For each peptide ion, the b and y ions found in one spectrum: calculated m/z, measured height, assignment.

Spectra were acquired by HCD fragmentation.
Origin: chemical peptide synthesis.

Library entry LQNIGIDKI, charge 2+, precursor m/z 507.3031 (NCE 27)
132.102 5 <y1>, 242.150 64 <b2>, 260.197 12 <y2>
356.193 31 <b3>, 375.224 18 <y3>, 441.756 12 <b8 2+>
450.761 11 <y8 2+>, 469.277 8 <b4>, 488.308 5 <y4>
526.298 3 <b5>, 545.329 51 <y5>, 639.382 3 <b6>
658.413 18 <y6>, 772.456 100 <y7>, 882.504 4 <b8>
900.515 13 <y8>

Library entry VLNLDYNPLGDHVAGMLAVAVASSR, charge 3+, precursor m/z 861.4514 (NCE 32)
175.119 19 <y1>, 213.160 56 <b2>, 327.203 46 <b3>
519.289 13 <y5>, 590.326 19 <y6>, 760.431 19 <y8>
875.967 100 <y18 2+>, 932.989 44 <y19 2+>, 1014.520 42 <y20 2+>
1061.577 45 <y11>, 1072.034 86 <y21 2+>, 1128.576 65 <y22 2+>
1132.614 70 <y12>, 1185.597 77 <y23 2+>

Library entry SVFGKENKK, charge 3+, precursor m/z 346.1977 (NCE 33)
147.113 100 <y1>, 187.108 34 <b2>, 275.208 33 <y2>
323.698 8 <y5 2+>, 352.208 43 <y6 2+>, 389.251 31 <y3>
425.743 44 <y7 2+>, 518.293 49 <y4>, 519.293 14 <b5>
646.388 20 <y5>, 703.410 85 <y6>, 850.478 7 <y7>

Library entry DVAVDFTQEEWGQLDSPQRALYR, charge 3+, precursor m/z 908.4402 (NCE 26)
175.119 1 <y1>, 215.103 24 <b2>, 286.140 40 <b3>
385.208 4 <b4>, 495.778 5 <y8 2+>, 500.235 1 <b5>
609.833 1 <y10 2+>, 647.304 1 <b6>, 702.373 9 <y12 2+>
748.351 1 <b7>, 795.413 12 <y13 2+>, 859.934 11 <y14 2+>
924.455 20 <y15 2+>, 988.485 21 <y16 2+>, 990.548 7 <y8>
1039.009 41 <y17 2+>, 1112.543 35 <y18 2+>, 1170.056 100 <y19 2+>
1219.590 33 <y20 2+>, 1255.109 34 <y21 2+>

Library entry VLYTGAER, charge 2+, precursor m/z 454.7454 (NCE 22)
175.119 1 <y1>, 213.160 56 <b2>, 267.138 1 <y5 2+>
304.162 1 <y2>, 348.669 15 <y6 2+>, 375.199 2 <y3>
376.223 6 <b3>, 405.211 3 <y7 2+>, 432.220 18 <y4>
477.271 3 <b4>, 533.268 29 <y5>, 605.329 1 <b6>
696.331 100 <y6>, 809.415 9 <y7>

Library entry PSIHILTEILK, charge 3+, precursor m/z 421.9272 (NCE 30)
147.113 53 <y1>, 185.092 8 <b2>, 218.121 22 <b4 2+>
260.197 33 <y2>, 274.663 31 <b5 2+>, 331.205 12 <b6 2+>
373.281 17 <y3>, 435.235 100 <b4>, 446.250 27 <b8 2+>
483.803 51 <y8 2+>, 502.324 9 <y4>, 540.345 16 <y9 2+>
548.319 39 <b5>, 583.861 54 <y10 2+>, 603.371 96 <y5>
661.403 9 <b6>, 716.455 84 <y6>, 829.539 19 <y7>
891.493 24 <b8>, 966.598 8 <y8>, 1004.578 10 <b9>

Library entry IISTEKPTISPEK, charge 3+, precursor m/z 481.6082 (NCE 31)
147.113 11 <y1>, 187.108 1 <y3 2+>, 227.175 16 <b2>
276.155 2 <y2>, 314.207 1 <b3>, 373.208 19 <y3>
386.216 4 <y7 2+>, 450.263 6 <y8 2+>, 460.240 11 <y4>
514.785 2 <y9 2+>, 565.309 9 <y10 2+>, 573.324 3 <y5>
608.825 100 <y11 2+>, 665.367 21 <y12 2+>, 674.372 3 <y6>
771.425 41 <y7>, 899.520 5 <y8>, 1028.562 4 <y9>
1129.610 1 <y10>, 1216.642 1 <y11>

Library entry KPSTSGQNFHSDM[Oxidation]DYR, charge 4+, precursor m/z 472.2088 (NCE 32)
157.097 2 <b3 2+>, 175.119 12 <y1>, 226.155 20 <b2>
279.648 2 <b6 2+>, 313.187 5 <b3>, 338.182 100 <y2>
401.655 1 <y6 2+>, 414.235 19 <b4>, 453.209 13 <y3>
470.185 28 <y7 2+>, 501.267 15 <b5>, 543.719 13 <y8 2+>
558.288 25 <b6>, 586.278 1 <b11 2+>, 600.245 6 <y4>
600.741 28 <y9 2+>, 643.792 9 <b12 2+>, 664.770 2 <y10 2+>
686.347 9 <b7>, 693.281 8 <y11 2+>, 715.272 5 <y5>
736.797 2 <y12 2+>, 802.304 24 <y6>, 939.362 9 <y7>
947.458 1 <b9>

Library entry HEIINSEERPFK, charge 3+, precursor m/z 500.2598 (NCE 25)
147.113 39 <y1>, 247.142 5 <b4 2+>, 267.109 68 <b2>
274.171 19 <y4 2+>, 294.181 4 <y2>, 304.164 10 <b5 2+>
338.692 41 <y5 2+>, 347.680 9 <b6 2+>, 380.193 45 <b3>
391.234 17 <y3>, 403.214 6 <y6 2+>, 446.730 32 <y7 2+>
493.277 48 <b4>, 503.751 27 <y8 2+>, 547.335 11 <y4>
554.773 30 <b9 2+>, 560.293 27 <y9 2+>, 603.299 10 <b10 2+>
607.320 33 <b5>, 616.835 98 <y10 2+>, 676.378 38 <y5>
676.833 82 <b11 2+>, 681.357 100 <y11 2+>, 694.352 14 <b6>
805.420 17 <y6>, 823.394 13 <b7>, 892.452 22 <y7>
952.437 4 <b8>, 1006.495 16 <y8>, 1119.579 3 <y9>

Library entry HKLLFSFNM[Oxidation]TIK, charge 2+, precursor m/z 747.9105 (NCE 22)
147.113 11 <y1>, 266.161 84 <b2>, 379.245 28 <b3>
492.329 31 <b4>, 639.398 12 <b5>, 674.858 14 <b11 2+>
679.381 62 <y11 2+>, 856.423 27 <y7>, 1003.492 51 <y8>
1116.576 39 <y9>, 1229.660 100 <y10>

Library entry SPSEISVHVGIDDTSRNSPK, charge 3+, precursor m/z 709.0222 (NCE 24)
147.113 11 <y1>, 185.092 27 <b2>, 244.166 7 <y2>
401.167 23 <b4>, 452.728 12 <y8 2+>, 514.251 22 <b5>
595.294 12 <y11 2+>, 601.283 7 <b6>, 644.828 10 <y12 2+>
700.351 15 <b7>, 713.358 30 <y13 2+>, 762.892 17 <y14 2+>
806.408 100 <y15 2+>, 862.950 65 <y16 2+>, 927.471 27 <y17 2+>
936.479 5 <b9>, 941.451 8 <b18 2+>, 970.987 84 <y18 2+>
1019.475 7 <y9>, 1019.514 7 <y19 2+>

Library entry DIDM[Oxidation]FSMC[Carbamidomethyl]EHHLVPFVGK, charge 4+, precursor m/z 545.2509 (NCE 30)
147.113 25 <y1>, 204.134 36 <y2>, 229.118 32 <b2>
274.166 31 <y5 2+>, 303.203 26 <y3>, 344.145 6 <b3>
448.771 5 <y8 2+>, 450.271 5 <y4>, 547.324 100 <y5>
646.392 14 <y6>, 650.628 7 <y16 3+>, 661.837 27 <y11 2+>
727.358 30 <y12 2+>, 759.476 8 <y7>, 770.874 59 <y13 2+>
844.408 65 <y14 2+>

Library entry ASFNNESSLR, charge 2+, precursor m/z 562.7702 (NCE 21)
159.076 12 <b2>, 175.119 11 <y1>, 288.203 5 <y2>
306.145 4 <b3>, 353.180 1 <y6 2+>, 375.235 13 <y3>
410.201 4 <y7 2+>, 420.188 9 <b4>, 462.267 38 <y4>
483.736 100 <y8 2+>, 527.252 28 <y9 2+>, 534.231 7 <b5>
591.310 21 <y5>, 663.273 6 <b6>, 705.353 28 <y6>
750.305 1 <b7>, 819.396 40 <y7>, 837.337 1 <b8>
950.421 2 <b9>, 966.464 16 <y8>, 1053.496 1 <y9>

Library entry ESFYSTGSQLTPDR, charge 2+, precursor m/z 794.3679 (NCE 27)
175.119 11 <y1>, 217.082 7 <b2>, 290.146 4 <y2>
364.150 22 <b3>, 387.199 78 <y3>, 488.246 45 <y4>
527.214 6 <b4>, 601.330 19 <y5>, 612.796 4 <y11 2+>
686.331 5 <y12 2+>, 729.389 11 <y6>, 816.421 15 <y7>
873.442 54 <y8>, 974.490 50 <y9>, 1061.522 100 <y10>
1100.490 5 <b10>, 1224.585 35 <y11>